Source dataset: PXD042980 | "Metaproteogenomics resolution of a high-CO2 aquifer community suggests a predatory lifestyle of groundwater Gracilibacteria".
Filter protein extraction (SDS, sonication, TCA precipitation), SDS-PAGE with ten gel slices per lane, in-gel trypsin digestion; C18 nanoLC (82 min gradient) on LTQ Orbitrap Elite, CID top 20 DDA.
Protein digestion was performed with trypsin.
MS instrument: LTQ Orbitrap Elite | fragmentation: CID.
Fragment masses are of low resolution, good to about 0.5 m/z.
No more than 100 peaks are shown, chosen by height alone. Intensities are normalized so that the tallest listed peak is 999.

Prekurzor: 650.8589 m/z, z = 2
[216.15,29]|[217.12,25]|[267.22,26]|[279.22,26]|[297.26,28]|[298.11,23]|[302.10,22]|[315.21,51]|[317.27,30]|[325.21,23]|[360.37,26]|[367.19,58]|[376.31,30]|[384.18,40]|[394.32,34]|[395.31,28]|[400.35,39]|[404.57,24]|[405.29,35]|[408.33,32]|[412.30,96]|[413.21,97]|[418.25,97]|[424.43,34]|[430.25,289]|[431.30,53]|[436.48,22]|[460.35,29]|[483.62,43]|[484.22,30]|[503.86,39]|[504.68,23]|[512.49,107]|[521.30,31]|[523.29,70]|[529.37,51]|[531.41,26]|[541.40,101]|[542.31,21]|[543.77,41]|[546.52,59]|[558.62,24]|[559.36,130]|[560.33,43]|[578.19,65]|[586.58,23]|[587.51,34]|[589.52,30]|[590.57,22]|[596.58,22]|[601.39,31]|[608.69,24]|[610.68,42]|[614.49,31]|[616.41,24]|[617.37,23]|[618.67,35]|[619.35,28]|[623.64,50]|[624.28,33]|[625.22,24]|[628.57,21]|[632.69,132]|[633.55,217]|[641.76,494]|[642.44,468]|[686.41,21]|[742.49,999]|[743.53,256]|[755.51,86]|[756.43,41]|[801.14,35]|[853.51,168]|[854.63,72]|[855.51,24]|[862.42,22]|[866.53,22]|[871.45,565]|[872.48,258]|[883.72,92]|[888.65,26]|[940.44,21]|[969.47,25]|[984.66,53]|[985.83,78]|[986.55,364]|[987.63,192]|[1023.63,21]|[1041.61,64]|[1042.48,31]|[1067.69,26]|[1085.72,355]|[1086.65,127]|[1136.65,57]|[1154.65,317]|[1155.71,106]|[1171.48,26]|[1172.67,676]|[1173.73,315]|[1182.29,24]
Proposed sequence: KSVDQ[+0.9840]PVQTGLK (confidence 99%)
Mods: deamidation on Q5 | Share of listed intensity explained: 72% | Bonds covered: 10 of 11 | Neutral mass: 1299.703 Da
Fragment annotation: {"216.15": "b2", "297.26": "b3-18", "315.21": "b3", "317.27": "y3", "412.30": "b4-18", "413.21": "b4-17", "418.25": "y4", "430.25": "b4", "431.30": "b4 iso1", "512.49": "b10-18(2+)", "529.37": "y5-17", "531.41": "a5", "541.40": "b5-18", "559.36": "b5", "560.33": "b5 iso1", "641.76": "precursor-18(2+)", "742.49": "y7", "743.53": "y7 iso1", "755.51": "b7", "756.43": "b7 iso1", "853.51": "y8-18", "854.63": "y8-18 iso1", "866.53": "b8-17", "871.45": "y8", "872.48": "y8 iso1", "984.66": "b9", "986.55": "y9", "987.63": "y9 iso1", "1023.63": "b10-18", "1041.61": "b10", "1042.48": "b10 iso1", "1067.69": "y10-18", "1085.72": "y10", "1086.65": "y10 iso1", "1136.65": "b11-18", "1154.65": "b11", "1155.71": "b11 iso1", "1172.67": "y11", "1173.73": "y11 iso1"}